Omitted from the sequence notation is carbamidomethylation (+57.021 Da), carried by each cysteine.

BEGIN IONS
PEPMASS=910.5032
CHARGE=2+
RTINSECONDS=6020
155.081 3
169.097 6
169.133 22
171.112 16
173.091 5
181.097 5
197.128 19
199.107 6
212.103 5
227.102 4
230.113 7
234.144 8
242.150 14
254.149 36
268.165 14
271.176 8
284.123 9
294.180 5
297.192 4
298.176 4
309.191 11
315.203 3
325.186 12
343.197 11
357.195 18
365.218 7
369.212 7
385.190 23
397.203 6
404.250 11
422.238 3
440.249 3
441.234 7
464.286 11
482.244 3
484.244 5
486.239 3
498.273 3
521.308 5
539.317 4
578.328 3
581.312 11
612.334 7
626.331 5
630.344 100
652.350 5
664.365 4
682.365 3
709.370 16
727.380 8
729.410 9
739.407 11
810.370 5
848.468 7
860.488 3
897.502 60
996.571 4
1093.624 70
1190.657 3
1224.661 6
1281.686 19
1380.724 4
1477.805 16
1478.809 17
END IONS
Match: LGATPVGMPVPAVPEGLSK
ID confidence: 99%
Molecular formula: C82H138N20O24S
Theoretical neutral mass: 1818.9914 Da
Error: +0.3 ppm
Bonds covered: 13 of 18
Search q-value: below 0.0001
Protein match: TRAP dicarboxylate transporter, DctP subunit (SPO3693, Q5LM71)
Location: 203-221
Peak labels: AT-H2O internal at 155.081; PA internal at 169.097; PV-CO internal at 169.133; b2+ at 171.112; AT internal at 173.091; TP-H2O internal at 181.097; PV internal at 197.128; TP internal at 199.107; GAT-H2O internal at 212.103; PE internal at 227.102; GAT internal at 230.113; y2+ at 234.144; b3+ at 242.150; PVG internal at 254.149; VPA internal at 268.165; PEG internal at 284.123; PVP internal at 294.180; TPV internal at 298.176; a4+ at 315.203; b4-H2O+ at 325.186; b4+ at 343.197; PVPA internal at 365.218; ATPV internal at 369.212; PVGM internal at 385.190; y4+ at 404.250; b5-H2O+ at 422.238; b5+ at 440.249; PVPAV internal at 464.286; PVGMP internal at 482.244; b6-H2O+ at 521.308; b6+ at 539.317; b7-H2O+ at 578.328; PVGMPV internal at 581.312; y6-H2O+ at 612.334; y6+ at 630.344; y14-NH3++ at 682.365; b8-H2O+ at 709.370; b8+ at 727.380; y7+ at 729.410; y15++ at 739.407; y9+ at 897.502; y10+ at 996.571; y11+ at 1093.624; b13+ at 1190.657; y12+ at 1224.661; y13+ at 1281.686; y15+ at 1477.805; y15+ isotope at 1478.809

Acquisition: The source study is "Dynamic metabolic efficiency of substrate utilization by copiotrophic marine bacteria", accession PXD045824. The study's record names Alteromonas macleodii and Ruegeria pomeroyi DSS-3. Protease: trypsin. Mass spectrometer: Orbitrap Fusion.